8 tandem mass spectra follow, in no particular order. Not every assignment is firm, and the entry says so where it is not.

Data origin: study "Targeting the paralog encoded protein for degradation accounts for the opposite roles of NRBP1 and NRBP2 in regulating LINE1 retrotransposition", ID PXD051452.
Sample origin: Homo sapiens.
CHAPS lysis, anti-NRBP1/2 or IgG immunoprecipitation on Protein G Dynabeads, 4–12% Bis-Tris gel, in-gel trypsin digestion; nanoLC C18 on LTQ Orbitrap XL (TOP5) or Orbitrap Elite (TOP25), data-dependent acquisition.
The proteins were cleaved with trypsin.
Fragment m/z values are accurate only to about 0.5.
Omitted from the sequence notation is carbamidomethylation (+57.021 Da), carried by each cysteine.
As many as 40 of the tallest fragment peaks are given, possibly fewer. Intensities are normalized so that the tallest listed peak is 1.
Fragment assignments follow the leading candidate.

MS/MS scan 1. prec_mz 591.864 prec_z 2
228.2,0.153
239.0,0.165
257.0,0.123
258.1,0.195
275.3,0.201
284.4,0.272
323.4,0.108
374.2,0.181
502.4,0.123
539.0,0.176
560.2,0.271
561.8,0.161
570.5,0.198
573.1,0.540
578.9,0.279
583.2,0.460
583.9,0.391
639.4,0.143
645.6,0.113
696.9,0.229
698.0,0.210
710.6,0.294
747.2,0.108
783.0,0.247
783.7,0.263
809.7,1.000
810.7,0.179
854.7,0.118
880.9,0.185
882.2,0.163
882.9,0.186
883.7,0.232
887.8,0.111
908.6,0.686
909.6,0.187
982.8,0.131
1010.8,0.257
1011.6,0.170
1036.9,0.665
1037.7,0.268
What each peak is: y2 at 275.3, y6^2+ at 323.4, y3 at 374.2, p-H2O^2+ at 583.2, b5 at 639.4, y6 at 645.6, b6 at 710.6, b7 at 809.7, b7 iso1 at 810.7, y8 at 887.8, b8 at 908.6, b8 iso1 at 909.6, b9 at 1036.9, b9 iso1 at 1037.7
Proposed peptide: [+26.0157]-IRELTAVVQK (likely)

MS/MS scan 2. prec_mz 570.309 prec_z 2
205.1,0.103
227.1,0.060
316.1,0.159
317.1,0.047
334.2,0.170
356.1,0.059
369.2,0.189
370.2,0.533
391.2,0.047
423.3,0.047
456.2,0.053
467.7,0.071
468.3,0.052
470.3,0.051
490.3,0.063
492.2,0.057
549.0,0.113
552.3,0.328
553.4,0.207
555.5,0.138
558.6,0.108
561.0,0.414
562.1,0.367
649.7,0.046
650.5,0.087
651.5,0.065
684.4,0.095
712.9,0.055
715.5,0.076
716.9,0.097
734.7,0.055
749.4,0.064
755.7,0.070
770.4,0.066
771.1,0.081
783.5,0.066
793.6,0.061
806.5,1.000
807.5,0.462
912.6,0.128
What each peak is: b2-H2O at 316.1, b2 at 334.2, b3 at 391.2, y3 at 423.3, y8^2+ at 467.7, b4 at 490.3, p-H2O^2+ at 561.0, y5 at 650.5, y6 at 749.4, y7 at 806.5, y7 iso1 at 807.5
Proposed peptide: [+42.0106]-YQGVNLYIK (very likely)
Chemical formula: C54H82N12O15; Monoisotopic mass: 1138.6023 Da; Protein match: Polyadenylate-binding protein 4 (PABPC4, Q13310); Position in protein: 291-299; Residues the ladder does not order: N5-L6, Y7-K9

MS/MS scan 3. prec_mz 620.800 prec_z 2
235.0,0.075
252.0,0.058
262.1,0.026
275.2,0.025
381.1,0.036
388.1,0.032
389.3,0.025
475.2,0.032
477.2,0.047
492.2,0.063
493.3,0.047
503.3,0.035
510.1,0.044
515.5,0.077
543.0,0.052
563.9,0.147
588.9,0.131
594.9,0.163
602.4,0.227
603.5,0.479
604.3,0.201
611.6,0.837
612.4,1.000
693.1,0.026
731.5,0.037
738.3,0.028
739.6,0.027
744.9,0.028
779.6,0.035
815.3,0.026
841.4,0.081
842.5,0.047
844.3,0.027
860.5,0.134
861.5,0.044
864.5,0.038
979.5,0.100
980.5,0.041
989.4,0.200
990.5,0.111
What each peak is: b2-NH3 at 235.0, b2 at 252.0, b3 at 381.1, b4-H2O at 492.2, y4 at 503.3, b4 at 510.1, y9^2+ at 563.9, y5 at 602.4, p-H2O^2+ at 611.6, y6 at 731.5, b6 at 738.3, y7 at 860.5, y7 iso1 at 861.5, y8 at 989.4, y8 iso1 at 990.5
Proposed peptide: NHEEEVNTLR (likely); else NHEEEVNSLR[+14.0157] (long shot)

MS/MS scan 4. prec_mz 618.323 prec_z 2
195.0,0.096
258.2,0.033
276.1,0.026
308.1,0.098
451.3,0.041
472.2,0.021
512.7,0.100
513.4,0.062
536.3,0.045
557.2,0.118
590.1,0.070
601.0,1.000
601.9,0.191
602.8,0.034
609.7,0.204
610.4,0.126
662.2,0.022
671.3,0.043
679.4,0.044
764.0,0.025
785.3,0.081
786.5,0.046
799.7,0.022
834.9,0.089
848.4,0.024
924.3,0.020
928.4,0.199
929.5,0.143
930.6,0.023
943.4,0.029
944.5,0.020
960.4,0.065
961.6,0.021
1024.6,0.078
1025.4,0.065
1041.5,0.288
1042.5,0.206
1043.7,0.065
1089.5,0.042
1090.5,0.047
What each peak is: b2 at 195.0, y2-H2O at 258.2, y2 at 276.1, b3 at 308.1, b4 at 451.3, y9-H2O^2+ or y9-NH3^2+ at 512.7, y5 at 557.2, b6-NH3 at 662.2, y6 at 671.3, y7 at 785.3, y7 iso1 at 786.5, y8 at 928.4, y8 iso1 at 929.5, b9-NH3 at 943.4, b9-NH3 iso1 at 944.5, b9 at 960.4, b9 iso1 at 961.6, y9 at 1041.5, y9 iso1 at 1042.5, b10 at 1089.5
Proposed peptide: GHLE[+14.0157]NNPALEK (very likely)
Chemical formula: C53H86N16O18; Monoisotopic mass: 1234.6306 Da; Residues the ladder does not order: G1-H2, P7-L9

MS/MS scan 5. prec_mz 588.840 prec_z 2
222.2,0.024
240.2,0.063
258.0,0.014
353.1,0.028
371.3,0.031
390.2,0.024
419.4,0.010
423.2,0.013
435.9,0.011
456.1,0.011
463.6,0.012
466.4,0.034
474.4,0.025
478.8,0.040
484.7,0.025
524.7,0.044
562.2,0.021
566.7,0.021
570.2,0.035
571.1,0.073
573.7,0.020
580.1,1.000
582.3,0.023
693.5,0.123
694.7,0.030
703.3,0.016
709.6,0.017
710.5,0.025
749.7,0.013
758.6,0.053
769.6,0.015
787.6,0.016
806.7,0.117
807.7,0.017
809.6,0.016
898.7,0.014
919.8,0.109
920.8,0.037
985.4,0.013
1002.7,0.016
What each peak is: b2-H2O at 240.2, b3-H2O at 353.1, b3 at 371.3, y3 at 390.2, b4-H2O at 466.4, b4 at 484.7, y8^2+ at 524.7, p-H2O^2+ at 580.1, y5 at 693.5, y6 at 806.7, y6 iso1 at 807.7, y7 at 919.8, y7 iso1 at 920.8
Proposed peptide: EKLLLW[+3.9949]SQR (very likely)
Chemical formula: C53H89N15O15; Monoisotopic mass: 1175.6663 Da; Protein match: Plectin (PLEC, Q15149); Position in protein: 299-307; Residues the ladder does not order: L5-W6, S7-R9

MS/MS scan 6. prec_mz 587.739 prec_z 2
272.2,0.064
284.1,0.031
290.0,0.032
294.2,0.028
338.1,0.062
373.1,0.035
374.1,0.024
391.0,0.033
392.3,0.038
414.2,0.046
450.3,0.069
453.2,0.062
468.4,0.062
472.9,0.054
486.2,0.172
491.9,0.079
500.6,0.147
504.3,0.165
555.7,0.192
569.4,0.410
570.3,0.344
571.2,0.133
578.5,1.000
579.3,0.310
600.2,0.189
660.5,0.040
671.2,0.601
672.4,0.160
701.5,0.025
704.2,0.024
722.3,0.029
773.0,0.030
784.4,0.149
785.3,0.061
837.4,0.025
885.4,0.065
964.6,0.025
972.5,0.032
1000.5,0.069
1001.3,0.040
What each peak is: b3-H2O at 272.2, b3 at 290.0, y2 at 338.1, b4-H2O at 373.1, b4 at 391.0, y3 at 453.2, b5-H2O at 486.2, y8^2+ at 500.6, b5 at 504.3, p-H2O^2+ at 578.5, y4 at 600.2, y5 at 671.2, y5 iso1 at 672.4, b7 at 722.3, y6 at 784.4, y6 iso1 at 785.3, b8 at 837.4, y7 at 885.4
Proposed peptide: SSDTLAM[+15.9949]DM[+31.9898]R (very likely)
Chemical formula: C43H75N13O21S2; Monoisotopic mass: 1173.4642 Da; Protein match: Protein PRRC2B (PRRC2B, Q5JSZ5); Position in protein: 764-773; Residues the ladder does not order: M9-R10

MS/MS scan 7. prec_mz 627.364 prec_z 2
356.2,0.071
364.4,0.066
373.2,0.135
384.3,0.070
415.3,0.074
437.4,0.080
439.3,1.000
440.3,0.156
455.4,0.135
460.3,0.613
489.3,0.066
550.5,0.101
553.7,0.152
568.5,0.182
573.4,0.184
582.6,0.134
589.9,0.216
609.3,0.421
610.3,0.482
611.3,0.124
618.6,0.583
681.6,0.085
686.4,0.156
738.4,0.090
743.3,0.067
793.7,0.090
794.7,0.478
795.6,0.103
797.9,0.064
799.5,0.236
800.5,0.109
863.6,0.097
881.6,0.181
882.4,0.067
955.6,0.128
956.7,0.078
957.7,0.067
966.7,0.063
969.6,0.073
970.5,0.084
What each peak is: b4 at 356.2, y3 at 373.2, b5-H2O at 437.4, y4 at 460.3, y5 at 573.4, p-H2O^2+ at 618.6, b7 at 681.6, y6 at 686.4, b8 at 794.7, b8 iso1 at 795.6, y7 at 799.5, y7 iso1 at 800.5, b9-H2O at 863.6, b9 or y8-NH3 at 881.6, y9 at 955.6, y9 iso1 at 956.7
Proposed peptide: [+26.0157]-NGTGVLILSPTR (very likely)
Monoisotopic mass: 1252.7139 Da; Protein match: ATP-dependent RNA helicase DDX18 (DDX18, Q9NVP1); Position in protein: 250-261; Residues the ladder does not order: N1-T3, P10-R12

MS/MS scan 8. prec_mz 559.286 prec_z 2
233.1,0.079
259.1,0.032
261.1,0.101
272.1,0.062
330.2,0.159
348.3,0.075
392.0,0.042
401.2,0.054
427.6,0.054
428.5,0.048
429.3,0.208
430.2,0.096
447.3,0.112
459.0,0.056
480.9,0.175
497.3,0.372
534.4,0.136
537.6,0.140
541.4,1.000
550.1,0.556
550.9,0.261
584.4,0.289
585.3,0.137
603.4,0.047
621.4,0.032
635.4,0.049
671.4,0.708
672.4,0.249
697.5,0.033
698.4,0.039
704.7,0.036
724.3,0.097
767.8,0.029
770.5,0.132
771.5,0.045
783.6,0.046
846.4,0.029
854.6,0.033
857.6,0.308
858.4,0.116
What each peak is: b2 at 261.1, y2 at 272.1, b3-H2O at 330.2, b3 at 348.3, b4-H2O at 429.3, b4 at 447.3, y4 at 497.3, b5 at 534.4, p-H2O^2+ at 550.1, y5 at 584.4, y5 iso1 at 585.3, b6-H2O at 603.4, b6 at 621.4, y6 at 671.4, y6 iso1 at 672.4, y7 at 770.5, y7 iso1 at 771.5, b8 at 846.4, y8 at 857.6, y8 iso1 at 858.4
Proposed peptide: [+26.0157]-FSSVSSPQPR (very likely)
Monoisotopic mass: 1116.5564 Da; Protein match: NHS-like protein 3 (NHSL3, Q9P206); Position in protein: 337-346; Residues the ladder does not order: F1-S2, P7-Q8, P9-R10